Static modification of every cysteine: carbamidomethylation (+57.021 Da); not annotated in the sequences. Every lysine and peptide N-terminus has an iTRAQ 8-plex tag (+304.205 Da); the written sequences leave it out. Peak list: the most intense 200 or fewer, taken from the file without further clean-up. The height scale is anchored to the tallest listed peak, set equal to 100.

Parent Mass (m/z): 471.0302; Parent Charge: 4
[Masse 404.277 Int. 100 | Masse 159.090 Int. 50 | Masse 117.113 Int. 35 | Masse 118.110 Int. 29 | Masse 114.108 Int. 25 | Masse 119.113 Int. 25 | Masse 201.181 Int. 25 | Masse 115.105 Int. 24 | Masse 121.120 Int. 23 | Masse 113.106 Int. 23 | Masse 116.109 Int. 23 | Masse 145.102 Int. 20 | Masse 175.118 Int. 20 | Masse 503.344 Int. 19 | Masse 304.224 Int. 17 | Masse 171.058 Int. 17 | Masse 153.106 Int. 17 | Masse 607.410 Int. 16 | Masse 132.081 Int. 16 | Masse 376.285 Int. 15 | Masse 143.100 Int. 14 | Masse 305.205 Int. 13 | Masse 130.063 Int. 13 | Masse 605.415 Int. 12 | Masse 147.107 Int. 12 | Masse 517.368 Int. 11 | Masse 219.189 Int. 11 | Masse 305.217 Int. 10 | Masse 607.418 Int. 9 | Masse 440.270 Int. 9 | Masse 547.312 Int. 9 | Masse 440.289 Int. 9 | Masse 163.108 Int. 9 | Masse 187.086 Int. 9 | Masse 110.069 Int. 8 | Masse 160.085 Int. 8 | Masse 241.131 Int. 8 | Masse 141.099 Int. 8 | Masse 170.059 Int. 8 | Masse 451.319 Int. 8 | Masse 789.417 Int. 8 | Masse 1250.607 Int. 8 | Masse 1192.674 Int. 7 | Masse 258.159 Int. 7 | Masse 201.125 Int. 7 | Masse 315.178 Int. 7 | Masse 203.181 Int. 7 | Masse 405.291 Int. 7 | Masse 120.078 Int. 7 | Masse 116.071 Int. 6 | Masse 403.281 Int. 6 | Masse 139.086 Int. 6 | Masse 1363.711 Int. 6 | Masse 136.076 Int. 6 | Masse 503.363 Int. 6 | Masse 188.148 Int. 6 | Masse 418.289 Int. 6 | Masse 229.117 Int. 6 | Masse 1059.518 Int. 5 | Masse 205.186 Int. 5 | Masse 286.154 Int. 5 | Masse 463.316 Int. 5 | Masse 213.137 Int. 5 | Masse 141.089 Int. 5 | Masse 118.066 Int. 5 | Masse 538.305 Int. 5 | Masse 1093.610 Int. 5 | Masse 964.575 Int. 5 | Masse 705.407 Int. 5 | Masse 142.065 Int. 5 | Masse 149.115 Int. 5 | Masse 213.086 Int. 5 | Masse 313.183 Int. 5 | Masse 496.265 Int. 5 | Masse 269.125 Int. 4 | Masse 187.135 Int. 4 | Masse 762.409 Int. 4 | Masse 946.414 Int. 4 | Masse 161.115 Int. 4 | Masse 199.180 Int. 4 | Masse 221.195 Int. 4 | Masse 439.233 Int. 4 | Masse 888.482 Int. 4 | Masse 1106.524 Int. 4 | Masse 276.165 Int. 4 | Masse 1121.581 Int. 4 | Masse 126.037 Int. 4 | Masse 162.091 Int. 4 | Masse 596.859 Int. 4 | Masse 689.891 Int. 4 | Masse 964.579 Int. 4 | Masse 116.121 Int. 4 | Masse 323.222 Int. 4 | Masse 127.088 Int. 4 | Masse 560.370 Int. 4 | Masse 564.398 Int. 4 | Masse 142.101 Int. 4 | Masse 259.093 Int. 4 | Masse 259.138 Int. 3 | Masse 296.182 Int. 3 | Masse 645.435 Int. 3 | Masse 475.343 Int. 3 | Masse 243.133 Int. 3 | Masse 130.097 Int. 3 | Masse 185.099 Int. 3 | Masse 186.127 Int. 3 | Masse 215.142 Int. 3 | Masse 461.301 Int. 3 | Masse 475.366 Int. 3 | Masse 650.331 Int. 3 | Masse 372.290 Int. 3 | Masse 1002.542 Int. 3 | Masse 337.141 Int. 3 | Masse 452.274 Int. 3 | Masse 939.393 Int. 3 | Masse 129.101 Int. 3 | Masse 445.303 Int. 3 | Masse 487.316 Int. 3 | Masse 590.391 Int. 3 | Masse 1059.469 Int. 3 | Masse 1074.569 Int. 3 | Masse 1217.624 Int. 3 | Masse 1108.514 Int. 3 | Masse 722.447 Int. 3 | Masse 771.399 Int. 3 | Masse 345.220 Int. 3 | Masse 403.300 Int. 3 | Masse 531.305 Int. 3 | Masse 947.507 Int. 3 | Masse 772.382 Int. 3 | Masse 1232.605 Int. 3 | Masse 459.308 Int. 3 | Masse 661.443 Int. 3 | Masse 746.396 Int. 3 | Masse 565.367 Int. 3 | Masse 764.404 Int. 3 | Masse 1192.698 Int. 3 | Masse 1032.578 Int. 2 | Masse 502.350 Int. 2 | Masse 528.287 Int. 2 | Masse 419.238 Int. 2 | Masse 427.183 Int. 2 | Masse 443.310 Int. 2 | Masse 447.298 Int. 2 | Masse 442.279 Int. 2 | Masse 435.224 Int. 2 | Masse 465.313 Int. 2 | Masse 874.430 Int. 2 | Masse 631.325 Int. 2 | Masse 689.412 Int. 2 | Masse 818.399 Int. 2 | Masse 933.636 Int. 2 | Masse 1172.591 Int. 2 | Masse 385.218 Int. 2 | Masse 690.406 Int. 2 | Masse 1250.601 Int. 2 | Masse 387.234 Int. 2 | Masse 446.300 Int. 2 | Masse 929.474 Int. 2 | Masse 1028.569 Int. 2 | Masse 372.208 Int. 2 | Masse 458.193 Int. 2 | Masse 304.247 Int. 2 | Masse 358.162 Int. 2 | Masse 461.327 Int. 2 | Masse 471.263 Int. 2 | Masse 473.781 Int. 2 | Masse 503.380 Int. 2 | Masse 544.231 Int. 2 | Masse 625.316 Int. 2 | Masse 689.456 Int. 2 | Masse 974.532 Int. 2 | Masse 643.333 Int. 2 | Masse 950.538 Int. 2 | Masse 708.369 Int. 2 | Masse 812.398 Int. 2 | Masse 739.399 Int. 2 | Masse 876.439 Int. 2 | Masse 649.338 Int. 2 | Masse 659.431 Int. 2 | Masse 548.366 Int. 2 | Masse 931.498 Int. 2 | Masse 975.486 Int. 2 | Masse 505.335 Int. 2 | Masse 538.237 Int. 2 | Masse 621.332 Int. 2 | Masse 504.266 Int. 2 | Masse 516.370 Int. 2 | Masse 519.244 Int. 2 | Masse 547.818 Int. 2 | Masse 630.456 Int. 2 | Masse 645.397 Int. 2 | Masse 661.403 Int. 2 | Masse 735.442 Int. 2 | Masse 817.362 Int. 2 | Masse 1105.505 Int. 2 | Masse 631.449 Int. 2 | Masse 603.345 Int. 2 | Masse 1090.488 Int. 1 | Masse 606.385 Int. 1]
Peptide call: VVWVEEIDKR [weak] or VVWVEELDKR [weak]
Observed mass: 1880.092 Da
Fragment matches for the first candidate: 113.11 tag reporter | 114.11 tag reporter | 115.11 tag reporter | 116.11 tag reporter | 116.12 tag reporter | 117.11 tag reporter | 118.11 tag reporter | 119.11 tag reporter | 121.12 tag reporter | 159.09 immonium W | 175.12 y1 | 358.16 internal VEE | 376.29 a1 | 404.28 b1 | 473.78 y5-H2O^2 | 475.34 a2 | 503.34 b2 | 538.31 y6-H2O^2 | 547.31 y6^2 | 547.82 y6^2 M+1 | 590.39 y2-NH3 | 607.42 y2 | 661.44 a3 | 689.41 b3 | 689.89 y8^2 | 705.41 y3-NH3 | 722.45 y3 | 964.58 y5 | 1028.57 b6-H2O | 1093.61 y6 | 1192.67 y7

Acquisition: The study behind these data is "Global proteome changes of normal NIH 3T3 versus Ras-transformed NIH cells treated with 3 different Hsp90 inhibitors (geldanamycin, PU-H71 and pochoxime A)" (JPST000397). The sample material stems from Mus musculus. The sample: material: cultured fibroblast cells; time: 24 h treatment; medium: DMEM with 10% fetal bovine serum; mixed in run: normal NIH-3T3 and Ras-transformed NIH-3T3 cells treated with vehicle (DMSO), geldanamycin, PU-H71 or pochoxime A. Peptides were generated by digestion with trypsin. Which instrument? TripleTOF 5600.